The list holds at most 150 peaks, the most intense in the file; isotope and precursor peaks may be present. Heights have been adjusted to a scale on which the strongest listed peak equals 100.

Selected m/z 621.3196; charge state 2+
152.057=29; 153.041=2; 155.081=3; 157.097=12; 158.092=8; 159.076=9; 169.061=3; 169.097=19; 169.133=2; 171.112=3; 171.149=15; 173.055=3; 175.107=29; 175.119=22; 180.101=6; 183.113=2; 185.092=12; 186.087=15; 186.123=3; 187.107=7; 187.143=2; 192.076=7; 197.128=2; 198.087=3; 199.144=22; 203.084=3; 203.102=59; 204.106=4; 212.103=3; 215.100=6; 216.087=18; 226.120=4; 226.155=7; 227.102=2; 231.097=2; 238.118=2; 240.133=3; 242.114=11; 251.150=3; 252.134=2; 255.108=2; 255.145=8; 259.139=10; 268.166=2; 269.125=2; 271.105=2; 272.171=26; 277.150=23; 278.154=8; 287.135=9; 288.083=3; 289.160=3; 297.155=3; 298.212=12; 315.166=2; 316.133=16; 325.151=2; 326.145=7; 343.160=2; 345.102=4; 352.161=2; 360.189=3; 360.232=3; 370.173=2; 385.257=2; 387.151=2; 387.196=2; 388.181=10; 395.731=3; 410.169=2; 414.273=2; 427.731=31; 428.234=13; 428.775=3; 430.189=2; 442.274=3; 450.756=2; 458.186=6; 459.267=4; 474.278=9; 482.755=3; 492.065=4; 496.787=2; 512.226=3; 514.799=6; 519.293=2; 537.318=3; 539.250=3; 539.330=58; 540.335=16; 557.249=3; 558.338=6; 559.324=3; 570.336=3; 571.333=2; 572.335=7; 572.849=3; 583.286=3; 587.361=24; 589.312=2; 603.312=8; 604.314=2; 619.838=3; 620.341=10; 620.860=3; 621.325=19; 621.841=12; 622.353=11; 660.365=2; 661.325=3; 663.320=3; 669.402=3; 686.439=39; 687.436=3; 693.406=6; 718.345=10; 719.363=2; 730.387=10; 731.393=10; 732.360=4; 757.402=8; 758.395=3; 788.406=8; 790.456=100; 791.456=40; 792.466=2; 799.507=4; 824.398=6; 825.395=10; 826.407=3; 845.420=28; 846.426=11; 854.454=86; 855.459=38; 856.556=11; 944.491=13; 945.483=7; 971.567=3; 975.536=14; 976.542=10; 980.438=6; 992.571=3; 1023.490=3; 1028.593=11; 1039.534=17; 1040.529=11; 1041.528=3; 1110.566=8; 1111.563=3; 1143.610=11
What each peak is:
175.119 → y1
272.171 → y2
385.257 → y3
442.274 → y4
539.330 → y5
757.402 → y7
854.454 → y8
427.731 → y8^2
1039.534 → y10
203.102 → b2
388.181 → b4
158.092 → y1-NH3
255.145 → y2-NH3
693.406 → y7-CH4SO
790.456 → y8-CH4SO
395.731 → y8-CH4SO^2
975.536 → y10-CH4SO
185.092 → b2-H2O
242.114 → b3-H2O
370.173 → b4-H2O
539.250 → b6-NH3
175.107 → a2
360.189 → a4
268.166 → internal-PGL
269.125 → internal-TGQ-H2O
287.135 → internal-TGQ
297.155 → internal-QPA
316.133 → internal-PAM[Oxidation]
204.106 → b2 iso1
428.234 → y8^2 iso1
540.335 → y5 iso1
791.456 → y8-CH4SO iso1
792.466 → y8-CH4SO iso2
855.459 → y8 iso1
976.542 → y10-CH4SO iso1
1040.529 → y10 iso1
1041.528 → y10 iso2
Top hit: TTGQPAM[Oxidation]PGLPR
Match probability: 99%
Molecular formula: C52H88N16O17S; Cleavages seen: 8 of 11; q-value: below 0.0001; Organism: Ruegeria pomeroyi; Precursor neutral mass: 1240.625 Da; Stretches of unproven order: G3-Q4, A6-M7

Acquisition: Species listed for the study: Alteromonas macleodii and Ruegeria pomeroyi DSS-3. Conditions of this sample: strain: DSS-3; material: cells; medium: glucose + acetate. Protease for the digest: trypsin. The mass spectrometer was Orbitrap Fusion.